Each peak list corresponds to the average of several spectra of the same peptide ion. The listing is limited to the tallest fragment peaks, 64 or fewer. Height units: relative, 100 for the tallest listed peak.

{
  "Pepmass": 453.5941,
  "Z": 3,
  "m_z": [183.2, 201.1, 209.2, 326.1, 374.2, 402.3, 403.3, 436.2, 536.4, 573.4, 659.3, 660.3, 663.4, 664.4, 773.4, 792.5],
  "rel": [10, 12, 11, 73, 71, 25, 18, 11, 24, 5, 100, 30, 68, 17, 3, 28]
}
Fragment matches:
* 374.2 = y3+
* 659.3 = y6+
* 536.4 = b5-NH3+
* 660.3 = y6+ M+1
Possible sequences:
1) VKPDLFADVINK (0.90)
PTMs: none
Chemical formula: C63H103N15O18
Matched intensity: 45%
Species: Escherichia coli
Order taken from the database: V1-F6, A7-V9, I10-K12

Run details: Sample origin: Escherichia coli. Fragmentation = HCD. Fragment m/z values are accurate only to about 0.5.